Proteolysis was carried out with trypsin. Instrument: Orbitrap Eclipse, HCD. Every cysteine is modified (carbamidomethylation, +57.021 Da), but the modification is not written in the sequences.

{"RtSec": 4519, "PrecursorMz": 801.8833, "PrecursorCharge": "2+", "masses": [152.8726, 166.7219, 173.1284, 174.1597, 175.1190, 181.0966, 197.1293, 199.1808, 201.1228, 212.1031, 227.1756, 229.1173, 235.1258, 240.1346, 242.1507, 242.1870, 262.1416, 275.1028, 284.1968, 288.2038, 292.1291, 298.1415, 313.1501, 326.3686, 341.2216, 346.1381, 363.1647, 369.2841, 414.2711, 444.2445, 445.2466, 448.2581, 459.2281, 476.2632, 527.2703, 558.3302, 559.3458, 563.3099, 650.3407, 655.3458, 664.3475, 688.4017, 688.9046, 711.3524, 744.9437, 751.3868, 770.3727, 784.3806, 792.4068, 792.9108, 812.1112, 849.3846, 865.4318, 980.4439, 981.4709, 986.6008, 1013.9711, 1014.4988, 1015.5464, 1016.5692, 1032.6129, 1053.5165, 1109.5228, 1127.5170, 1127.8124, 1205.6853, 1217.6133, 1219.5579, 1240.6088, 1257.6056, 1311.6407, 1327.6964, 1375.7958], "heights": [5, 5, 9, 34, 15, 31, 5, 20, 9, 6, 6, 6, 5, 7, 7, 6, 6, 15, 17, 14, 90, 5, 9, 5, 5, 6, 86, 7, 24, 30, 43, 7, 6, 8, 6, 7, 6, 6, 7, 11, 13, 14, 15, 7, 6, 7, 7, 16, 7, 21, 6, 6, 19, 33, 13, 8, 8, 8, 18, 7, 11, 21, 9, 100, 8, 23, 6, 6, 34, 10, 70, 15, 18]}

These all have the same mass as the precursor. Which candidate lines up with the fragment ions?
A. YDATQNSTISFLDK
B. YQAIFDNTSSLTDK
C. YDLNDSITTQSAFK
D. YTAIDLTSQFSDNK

The answer is B.

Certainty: 0.99
Marked peaks: 173.1284 [int SL-CO], 201.1228 [int SL], 262.1416 [y2], 275.1028 [b2-NH3], 292.1291 [b2], 346.1381 [b3-NH3], 363.1647 [b3], 459.2281 [b4-NH3], 476.2632 [y4], 563.3099 [y5], 650.3407 [y6], 711.3524 [y13-H2O(2+)], 751.3868 [y7], 865.4318 [y8], 980.4439 [y9], 1109.5228 [y10-H2O], 1127.5170 [b10], 1240.6088 [b11], 1311.6407 [y12]